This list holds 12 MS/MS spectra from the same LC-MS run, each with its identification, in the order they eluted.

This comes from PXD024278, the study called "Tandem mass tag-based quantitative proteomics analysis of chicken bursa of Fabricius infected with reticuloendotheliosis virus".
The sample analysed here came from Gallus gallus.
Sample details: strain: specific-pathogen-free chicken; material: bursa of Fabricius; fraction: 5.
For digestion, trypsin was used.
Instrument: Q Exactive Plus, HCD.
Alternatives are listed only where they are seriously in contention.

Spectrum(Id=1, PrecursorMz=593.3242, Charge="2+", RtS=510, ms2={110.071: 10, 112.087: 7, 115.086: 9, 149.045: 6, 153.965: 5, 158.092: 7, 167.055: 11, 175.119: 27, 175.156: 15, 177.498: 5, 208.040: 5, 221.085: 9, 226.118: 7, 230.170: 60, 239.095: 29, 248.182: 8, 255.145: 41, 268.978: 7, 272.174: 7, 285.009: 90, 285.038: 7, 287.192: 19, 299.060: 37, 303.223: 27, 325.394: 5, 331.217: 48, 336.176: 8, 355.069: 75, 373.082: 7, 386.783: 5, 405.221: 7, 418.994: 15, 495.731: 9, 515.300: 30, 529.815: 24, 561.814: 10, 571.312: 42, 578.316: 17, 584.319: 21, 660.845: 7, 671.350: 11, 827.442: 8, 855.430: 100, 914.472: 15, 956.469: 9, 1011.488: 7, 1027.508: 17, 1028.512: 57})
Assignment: [TMT6plex]-TPSPQSSPR
Reliability: 0.98
Molecular formula: C47[13C]4H85N14[15N]O17; Share of listed intensity explained: 41%; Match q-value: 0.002
Identified fragments: 175.12 y1, 272.17 y2, 671.35 y6, 336.18 y6++, 855.43 y8, 331.22 b1, 515.30 b3, 827.44 b6, 914.47 b7, 158.09 y1-NH3, 255.15 y2-NH3, 303.22 a1, 584.32 p-H2O++, 112.09 immonium R-NH3, 230.17 cleaved tag

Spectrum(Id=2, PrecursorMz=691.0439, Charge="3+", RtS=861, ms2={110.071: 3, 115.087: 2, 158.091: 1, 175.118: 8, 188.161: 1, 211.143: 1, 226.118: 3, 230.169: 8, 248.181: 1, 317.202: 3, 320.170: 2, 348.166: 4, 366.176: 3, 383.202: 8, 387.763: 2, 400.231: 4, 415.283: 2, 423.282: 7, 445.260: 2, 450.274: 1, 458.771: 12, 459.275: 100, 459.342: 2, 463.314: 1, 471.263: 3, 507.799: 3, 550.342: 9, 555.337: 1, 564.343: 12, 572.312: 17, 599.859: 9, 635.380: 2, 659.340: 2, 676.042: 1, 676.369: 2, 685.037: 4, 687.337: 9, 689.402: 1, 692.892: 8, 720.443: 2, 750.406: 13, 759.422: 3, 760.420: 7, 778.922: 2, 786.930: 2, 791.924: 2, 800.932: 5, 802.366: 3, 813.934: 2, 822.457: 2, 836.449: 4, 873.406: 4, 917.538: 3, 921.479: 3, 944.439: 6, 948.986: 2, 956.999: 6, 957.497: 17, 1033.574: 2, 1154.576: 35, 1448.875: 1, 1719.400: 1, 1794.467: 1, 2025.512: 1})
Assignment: [TMT6plex]-SQK[TMT6plex]DPLAADDTAPQR
Reliability: 0.99
Molecular formula: C82[13C]8H149N23[15N]2O30; Share of listed intensity explained: 72%; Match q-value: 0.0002
Identified fragments: 175.12 y1, 400.23 y3, 471.26 y4, 572.31 y5, 687.34 y6, 802.37 y7, 873.41 y8, 944.44 y9, 1154.58 y11, 813.93 y13++, 317.20 b1, 445.26 b2, 917.54 b4, 459.28 b4++, 507.80 b5++, 564.34 b6++, 599.86 b7++, 635.38 b8++, 692.89 b9++, 750.41 b10++, 800.93 b11++, 836.45 b12++, 158.09 y1-NH3, 383.20 y3-NH3, 450.27 b4-H2O++, 555.34 b6-H2O++, 791.92 b11-H2O++, 685.04 p-H2O+++, 211.14 int(PL), 226.12 int(PQ), 230.17 cleaved tag

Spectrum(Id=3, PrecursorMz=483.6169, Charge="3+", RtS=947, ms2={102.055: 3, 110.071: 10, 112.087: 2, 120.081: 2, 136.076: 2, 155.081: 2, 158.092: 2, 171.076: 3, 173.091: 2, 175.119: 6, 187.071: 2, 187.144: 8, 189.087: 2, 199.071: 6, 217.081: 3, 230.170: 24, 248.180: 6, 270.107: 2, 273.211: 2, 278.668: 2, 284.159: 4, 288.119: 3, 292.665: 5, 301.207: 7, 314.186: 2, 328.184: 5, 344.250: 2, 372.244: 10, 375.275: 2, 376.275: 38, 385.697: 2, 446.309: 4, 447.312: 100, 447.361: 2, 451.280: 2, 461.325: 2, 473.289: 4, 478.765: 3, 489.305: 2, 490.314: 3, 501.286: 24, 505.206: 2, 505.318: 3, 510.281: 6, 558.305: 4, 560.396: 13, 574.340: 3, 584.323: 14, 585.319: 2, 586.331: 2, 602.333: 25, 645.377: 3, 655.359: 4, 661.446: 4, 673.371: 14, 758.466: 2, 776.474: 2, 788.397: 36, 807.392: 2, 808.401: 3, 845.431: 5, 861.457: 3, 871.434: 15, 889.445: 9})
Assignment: [TMT6plex]-AAETADTIAK[TMT6plex]
Reliability: 0.99
Molecular formula: C57[13C]8H111N13[15N]2O21; Share of listed intensity explained: 78%; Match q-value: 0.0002
Identified fragments: 376.28 y1, 447.31 y2, 560.40 y3, 661.45 y4, 776.47 y5, 301.21 b1, 372.24 b2, 501.29 b3, 602.33 b4, 673.37 b5, 788.40 b6, 889.45 b7, 758.47 y5-H2O, 584.32 b4-H2O, 655.36 b5-H2O, 871.43 b7-H2O, 273.21 a1, 344.25 a2, 473.29 a3, 574.34 a4, 645.38 a5, 155.08 int(TA-H2O), 173.09 int(TA), 187.07 int(AD), 189.09 int(DT-CO), 199.07 int(DT-H2O), 217.08 int(DT), 270.11 int(TAD-H2O), 288.12 int(TAD), 102.06 immonium E, 230.17 cleaved tag

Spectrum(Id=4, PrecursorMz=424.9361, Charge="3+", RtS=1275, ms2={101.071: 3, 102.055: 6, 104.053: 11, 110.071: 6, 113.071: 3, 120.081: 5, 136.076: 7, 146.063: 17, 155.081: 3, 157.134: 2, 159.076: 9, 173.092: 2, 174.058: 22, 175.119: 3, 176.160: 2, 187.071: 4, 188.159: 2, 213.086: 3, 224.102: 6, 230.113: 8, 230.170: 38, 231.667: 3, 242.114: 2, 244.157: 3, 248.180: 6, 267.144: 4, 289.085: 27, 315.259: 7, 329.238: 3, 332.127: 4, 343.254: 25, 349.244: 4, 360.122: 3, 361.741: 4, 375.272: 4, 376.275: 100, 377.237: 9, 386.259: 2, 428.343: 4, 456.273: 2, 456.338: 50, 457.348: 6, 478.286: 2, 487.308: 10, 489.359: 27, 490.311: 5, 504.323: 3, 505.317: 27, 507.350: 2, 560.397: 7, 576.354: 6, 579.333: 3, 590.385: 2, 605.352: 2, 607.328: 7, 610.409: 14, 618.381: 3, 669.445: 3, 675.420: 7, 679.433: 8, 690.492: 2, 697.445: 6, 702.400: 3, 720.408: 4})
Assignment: [TMT6plex]-LLPGSAEK[TMT6plex]
Reliability: 0.99
Molecular formula: C52[13C]8H103N11[15N]2O16; Share of listed intensity explained: 57%; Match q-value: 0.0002
Identified fragments: 376.28 y1, 505.32 y2, 576.35 y3, 720.41 y5, 343.25 b1, 456.34 b2, 610.41 b4, 697.45 b5, 487.31 y2-H2O, 244.16 y2-H2O++, 702.40 y5-H2O, 679.43 b5-H2O, 315.26 a1, 428.34 a2, 669.45 a5, 155.08 int(PG), 159.08 int(SA), 224.10 int(PGS-H2O), 242.11 int(PGS), 102.06 immonium E, 230.17 cleaved tag

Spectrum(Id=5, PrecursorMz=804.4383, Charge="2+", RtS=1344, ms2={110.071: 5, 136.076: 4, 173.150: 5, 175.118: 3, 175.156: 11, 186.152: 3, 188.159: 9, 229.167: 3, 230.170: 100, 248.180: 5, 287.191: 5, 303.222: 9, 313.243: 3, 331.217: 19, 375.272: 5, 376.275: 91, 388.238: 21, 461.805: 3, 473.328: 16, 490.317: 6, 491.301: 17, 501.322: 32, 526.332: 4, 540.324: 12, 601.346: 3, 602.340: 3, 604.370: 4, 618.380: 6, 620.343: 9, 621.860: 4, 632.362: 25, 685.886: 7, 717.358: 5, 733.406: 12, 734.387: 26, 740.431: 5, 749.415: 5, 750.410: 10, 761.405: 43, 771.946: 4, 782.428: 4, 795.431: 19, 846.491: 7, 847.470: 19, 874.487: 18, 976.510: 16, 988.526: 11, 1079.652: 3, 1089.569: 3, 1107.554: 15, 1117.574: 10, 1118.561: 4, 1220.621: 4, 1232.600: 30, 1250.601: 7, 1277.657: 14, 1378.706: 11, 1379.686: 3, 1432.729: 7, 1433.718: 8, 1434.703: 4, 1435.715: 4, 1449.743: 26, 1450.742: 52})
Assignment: [TMT6plex]-TGLMEINEDK[TMT6plex]
Reliability: 0.99
Molecular formula: C63[13C]8H120N14[15N]2O23S; Share of listed intensity explained: 68%; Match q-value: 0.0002
Identified fragments: 376.28 y1, 491.30 y2, 620.34 y3, 734.39 y4, 847.47 y5, 976.51 y6, 1107.55 y7, 1277.66 y9, 331.22 b1, 388.24 b2, 501.32 b3, 632.36 b4, 761.41 b5, 874.49 b6, 988.53 b7, 1117.57 b8, 1232.60 b9, 717.36 y4-NH3, 303.22 a1, 473.33 a3, 604.37 a4, 733.41 a5, 846.49 a6, 795.43 p-H2O++, 230.17 cleaved tag

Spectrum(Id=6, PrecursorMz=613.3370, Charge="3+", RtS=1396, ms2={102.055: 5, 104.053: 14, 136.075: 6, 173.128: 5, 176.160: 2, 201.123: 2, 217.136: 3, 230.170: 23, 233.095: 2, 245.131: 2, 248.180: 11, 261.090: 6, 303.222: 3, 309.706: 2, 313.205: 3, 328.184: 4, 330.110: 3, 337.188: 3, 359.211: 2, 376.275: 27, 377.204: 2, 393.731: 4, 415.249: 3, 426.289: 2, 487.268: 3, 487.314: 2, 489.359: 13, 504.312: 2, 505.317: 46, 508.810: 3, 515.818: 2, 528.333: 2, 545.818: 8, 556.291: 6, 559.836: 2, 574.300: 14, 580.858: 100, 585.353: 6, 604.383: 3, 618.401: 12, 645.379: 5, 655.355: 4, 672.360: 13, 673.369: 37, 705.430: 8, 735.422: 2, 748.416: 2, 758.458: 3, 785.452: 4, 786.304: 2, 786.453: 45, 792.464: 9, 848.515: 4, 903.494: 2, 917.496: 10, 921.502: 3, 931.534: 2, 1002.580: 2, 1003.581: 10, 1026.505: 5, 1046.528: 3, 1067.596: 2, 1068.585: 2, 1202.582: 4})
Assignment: [TMT6plex]-EQSVLMESSIEK[TMT6plex]
Reliability: 0.99
Molecular formula: C73[13C]8H138N16[15N]2O27S; Share of listed intensity explained: 56%; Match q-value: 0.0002
Identified fragments: 376.28 y1, 505.32 y2, 618.40 y3, 309.71 y3++, 705.43 y4, 792.46 y5, 921.50 y6, 359.21 b1, 487.27 b2, 574.30 b3, 673.37 b4, 786.45 b5, 917.50 b6, 1046.53 b7, 903.49 y6-H2O, 556.29 b3-H2O, 655.36 b4-H2O, 1202.58 b9-H2O, 645.38 a4, 758.46 a5, 173.13 int(SI-CO), 201.12 int(SI), 217.14 int(LM-CO), 233.10 int(ME-CO), 245.13 int(LM), 261.09 int(ME), 102.06 immonium E, 104.05 immonium M, 230.17 cleaved tag

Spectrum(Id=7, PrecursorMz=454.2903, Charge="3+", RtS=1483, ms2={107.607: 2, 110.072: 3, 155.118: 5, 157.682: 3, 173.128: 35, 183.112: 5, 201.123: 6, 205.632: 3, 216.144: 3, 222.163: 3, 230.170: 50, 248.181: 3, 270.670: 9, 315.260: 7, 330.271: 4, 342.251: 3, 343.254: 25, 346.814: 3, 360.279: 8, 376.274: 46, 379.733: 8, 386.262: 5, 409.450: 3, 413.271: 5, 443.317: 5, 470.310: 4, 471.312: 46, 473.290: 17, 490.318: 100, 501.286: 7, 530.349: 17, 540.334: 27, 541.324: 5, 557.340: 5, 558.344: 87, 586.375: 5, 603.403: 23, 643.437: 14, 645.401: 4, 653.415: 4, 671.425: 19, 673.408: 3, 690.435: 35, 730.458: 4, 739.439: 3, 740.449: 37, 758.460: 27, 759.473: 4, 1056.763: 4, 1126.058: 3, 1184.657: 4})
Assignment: [TMT6plex]-LQSLSLNK[TMT6plex]
Reliability: 0.99
Molecular formula: C55[13C]8H111N13[15N]2O17; Share of listed intensity explained: 84%; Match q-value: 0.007
Identified fragments: 376.27 y1, 490.32 y2, 603.40 y3, 690.44 y4, 343.25 b1, 471.31 b2, 558.34 b3, 671.43 b4, 758.46 b5, 473.29 y2-NH3, 586.38 y3-NH3, 673.41 y4-NH3, 540.33 b3-H2O, 653.42 b4-H2O, 740.45 b5-H2O, 315.26 a1, 443.32 a2, 530.35 a3, 643.44 a4, 173.13 int(SL-CO), 183.11 int(SL-H2O), 201.12 int(SL), 230.17 cleaved tag

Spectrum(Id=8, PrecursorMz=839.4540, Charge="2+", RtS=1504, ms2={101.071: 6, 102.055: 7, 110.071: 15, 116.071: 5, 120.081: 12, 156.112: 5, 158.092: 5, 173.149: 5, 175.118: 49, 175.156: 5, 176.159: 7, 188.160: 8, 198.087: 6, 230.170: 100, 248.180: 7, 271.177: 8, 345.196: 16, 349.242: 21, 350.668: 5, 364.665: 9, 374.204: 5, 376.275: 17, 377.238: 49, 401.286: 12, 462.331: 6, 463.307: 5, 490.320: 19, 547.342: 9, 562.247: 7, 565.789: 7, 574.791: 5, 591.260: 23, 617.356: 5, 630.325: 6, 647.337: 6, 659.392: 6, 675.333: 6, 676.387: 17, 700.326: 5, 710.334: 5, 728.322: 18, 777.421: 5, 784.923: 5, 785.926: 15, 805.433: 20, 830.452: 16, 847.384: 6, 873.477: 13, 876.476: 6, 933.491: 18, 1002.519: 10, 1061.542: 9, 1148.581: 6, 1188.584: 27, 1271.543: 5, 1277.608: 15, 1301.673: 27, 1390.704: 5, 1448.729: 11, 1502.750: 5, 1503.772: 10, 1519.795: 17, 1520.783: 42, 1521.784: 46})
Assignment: [TMT6plex]-FLGEEQQSELIR
Reliability: 0.99
Molecular formula: C71[13C]4H121N18[15N]O24; Share of listed intensity explained: 57%; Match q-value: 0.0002
Identified fragments: 175.12 y1, 401.29 y3, 617.36 y5, 873.48 y7, 1002.52 y8, 1188.58 y10, 1301.67 y11, 377.24 b1, 490.32 b2, 547.34 b3, 676.39 b4, 805.43 b5, 933.49 b6, 1061.54 b7, 1148.58 b8, 1277.61 b9, 1390.70 b10, 1503.77 b11, 158.09 y1-NH3, 271.18 y2-NH3, 349.24 a1, 462.33 a2, 830.45 p-H2O++, 101.07 immonium Q, 102.06 immonium E, 120.08 immonium F, 230.17 cleaved tag

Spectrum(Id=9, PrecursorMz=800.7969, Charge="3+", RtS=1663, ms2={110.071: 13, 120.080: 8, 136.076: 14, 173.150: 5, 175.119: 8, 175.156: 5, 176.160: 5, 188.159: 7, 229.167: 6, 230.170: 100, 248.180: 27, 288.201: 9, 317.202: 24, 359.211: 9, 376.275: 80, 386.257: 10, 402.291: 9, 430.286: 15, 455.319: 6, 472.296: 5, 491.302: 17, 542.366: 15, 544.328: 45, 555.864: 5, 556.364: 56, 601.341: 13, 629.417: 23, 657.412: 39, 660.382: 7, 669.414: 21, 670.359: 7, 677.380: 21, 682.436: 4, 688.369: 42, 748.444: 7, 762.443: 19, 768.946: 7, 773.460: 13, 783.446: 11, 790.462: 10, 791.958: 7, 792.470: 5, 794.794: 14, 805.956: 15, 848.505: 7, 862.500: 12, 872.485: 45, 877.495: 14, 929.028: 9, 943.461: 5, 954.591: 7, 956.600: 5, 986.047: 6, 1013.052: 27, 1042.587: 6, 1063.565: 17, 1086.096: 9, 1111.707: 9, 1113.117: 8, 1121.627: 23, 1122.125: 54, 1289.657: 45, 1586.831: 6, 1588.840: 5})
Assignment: [TMT6plex]-SINLPK[TMT6plex]PEGESLWDK[TMT6plex]
Reliability: 0.99
Molecular formula: C101[13C]12H181N22[15N]3O31; Share of listed intensity explained: 63%; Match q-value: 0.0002
Identified fragments: 376.28 y1, 491.30 y2, 677.38 y3, 790.46 y4, 877.50 y5, 1063.57 y7, 1289.66 y9, 872.49 y11++, 929.03 y12++, 986.05 y13++, 1042.59 y14++, 317.20 b1, 430.29 b2, 544.33 b3, 657.41 b4, 556.36 b6++, 669.41 b8++, 762.44 b10++, 805.96 b11++, 862.50 b12++, 1013.05 b14++, 402.29 a2, 629.42 a4, 794.79 p-H2O+++, 455.32 int(PK[TMT6plex]), 230.17 cleaved tag

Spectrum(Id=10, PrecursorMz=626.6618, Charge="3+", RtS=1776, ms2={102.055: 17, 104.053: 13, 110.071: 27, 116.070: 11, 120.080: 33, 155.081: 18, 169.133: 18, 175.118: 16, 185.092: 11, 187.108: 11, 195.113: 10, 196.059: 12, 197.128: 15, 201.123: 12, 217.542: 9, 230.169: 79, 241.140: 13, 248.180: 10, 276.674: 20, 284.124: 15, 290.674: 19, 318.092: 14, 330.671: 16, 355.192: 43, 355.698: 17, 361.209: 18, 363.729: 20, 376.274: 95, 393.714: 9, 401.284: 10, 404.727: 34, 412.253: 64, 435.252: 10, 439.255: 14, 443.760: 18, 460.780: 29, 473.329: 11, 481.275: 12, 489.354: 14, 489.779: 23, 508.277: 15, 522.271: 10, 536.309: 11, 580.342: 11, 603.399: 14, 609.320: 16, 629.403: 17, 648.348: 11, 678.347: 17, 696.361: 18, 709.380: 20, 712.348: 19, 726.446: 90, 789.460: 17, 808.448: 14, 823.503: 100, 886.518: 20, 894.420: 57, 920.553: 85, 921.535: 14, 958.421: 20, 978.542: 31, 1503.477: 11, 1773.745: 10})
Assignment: [TMT6plex]-MFTSM[Oxidation]DPPPVELIR
Reliability: 0.99
Molecular formula: C81[13C]4H137N18[15N]O24S2; Share of listed intensity explained: 50%; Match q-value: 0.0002
Identified fragments: 175.12 y1, 401.28 y3, 629.40 y5, 726.45 y6, 363.73 y6++, 823.50 y7, 412.25 y7++, 920.55 y8, 460.78 y8++, 361.21 b1, 508.28 b2, 609.32 b3, 696.36 b4, 958.42 b6, 678.35 b4-H2O, 894.42 b6-CH4SO, 439.26 int(PVEL), 536.31 int(PPVEL), 102.06 immonium E, 104.05 immonium M, 120.08 immonium F, 230.17 cleaved tag

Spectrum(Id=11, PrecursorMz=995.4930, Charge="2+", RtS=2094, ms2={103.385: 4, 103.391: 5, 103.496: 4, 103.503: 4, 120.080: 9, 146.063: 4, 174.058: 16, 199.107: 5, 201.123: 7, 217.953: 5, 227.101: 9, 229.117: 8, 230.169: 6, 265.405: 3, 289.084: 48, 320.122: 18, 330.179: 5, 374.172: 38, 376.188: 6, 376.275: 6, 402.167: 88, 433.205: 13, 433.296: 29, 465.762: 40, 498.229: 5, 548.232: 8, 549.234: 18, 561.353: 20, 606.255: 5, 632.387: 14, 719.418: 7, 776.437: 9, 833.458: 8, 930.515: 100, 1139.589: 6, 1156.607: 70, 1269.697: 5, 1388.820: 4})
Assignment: [Acetyl]-MDLFGDLPEPGGSAQGK[TMT6plex]
Reliability: 0.99
Molecular formula: C84[13C]4H137N20[15N]O29S; Share of listed intensity explained: 93%; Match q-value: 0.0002
Identified fragments: 376.28 y1, 433.30 y2, 561.35 y3, 632.39 y4, 719.42 y5, 776.44 y6, 833.46 y7, 930.52 y8, 465.76 y8++, 1156.61 y10, 1269.70 y11, 174.06 b1, 289.08 b2, 402.17 b3, 549.23 b4, 606.26 b5, 1139.59 y10-NH3, 146.06 a1, 374.17 a3, 199.11 int(PE-CO), 201.12 int(DL-CO), 227.10 int(PE), 229.12 int(DL), 320.12 int(FGD), 433.21 int(DLFG), 498.23 int(PGGSAQ), 120.08 immonium F, 230.17 cleaved tag

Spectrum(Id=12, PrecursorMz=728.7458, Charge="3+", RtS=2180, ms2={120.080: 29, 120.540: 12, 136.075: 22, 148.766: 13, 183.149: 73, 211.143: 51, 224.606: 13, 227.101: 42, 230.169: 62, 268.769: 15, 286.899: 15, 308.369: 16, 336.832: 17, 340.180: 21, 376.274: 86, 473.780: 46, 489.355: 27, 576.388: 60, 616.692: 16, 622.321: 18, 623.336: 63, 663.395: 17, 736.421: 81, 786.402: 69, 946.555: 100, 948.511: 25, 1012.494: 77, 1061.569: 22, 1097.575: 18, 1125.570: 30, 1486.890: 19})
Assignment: [TMT6plex]-VFM[Oxidation]YPELLPIC[Carbamidomethyl]SLK[TMT6plex]
Reliability: 0.99
Molecular formula: C97[13C]8H168N18[15N]2O25S2; Share of listed intensity explained: 78%; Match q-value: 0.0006
Identified fragments: 376.27 y1, 489.36 y2, 576.39 y3, 736.42 y4, 946.56 y6, 473.78 y6++, 623.34 b3, 786.40 b4, 1012.49 b6, 1125.57 b7, 183.15 int(LP-CO), 211.14 int(LP), 227.10 int(PE), 120.08 immonium F, 136.08 immonium Y, 230.17 cleaved tag